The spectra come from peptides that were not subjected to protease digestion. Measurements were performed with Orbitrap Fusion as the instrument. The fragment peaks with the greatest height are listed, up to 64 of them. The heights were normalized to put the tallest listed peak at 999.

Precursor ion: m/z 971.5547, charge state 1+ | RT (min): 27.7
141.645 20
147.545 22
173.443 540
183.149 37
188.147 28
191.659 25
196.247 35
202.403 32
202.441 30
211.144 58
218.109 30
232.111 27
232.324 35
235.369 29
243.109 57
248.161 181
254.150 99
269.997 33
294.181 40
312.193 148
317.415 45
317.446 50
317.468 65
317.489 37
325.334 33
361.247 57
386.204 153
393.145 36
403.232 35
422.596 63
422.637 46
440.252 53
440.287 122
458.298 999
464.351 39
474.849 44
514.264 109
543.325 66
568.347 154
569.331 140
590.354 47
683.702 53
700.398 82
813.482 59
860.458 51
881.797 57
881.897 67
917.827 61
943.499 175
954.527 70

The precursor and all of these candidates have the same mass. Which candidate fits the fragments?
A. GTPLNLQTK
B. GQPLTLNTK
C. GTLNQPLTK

Chosen: C (GTLNQPLTK).

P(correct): 0.99
Ions assigned:
248.161,y2 +TK
361.247,y3 +L
458.298,y4 +P
700.398,y6 +NQ
813.482,y7 +L
386.204,b4
514.264,b5 +Q
440.287,y4-H2O
568.347,y5-H2O
569.331,y5-NH3
954.527,p-NH3
183.149,internal PL-CO
211.144,internal PL
243.109,internal NQ
294.181,internal PLT-H2O
312.193,internal PLT
440.252,internal QPLT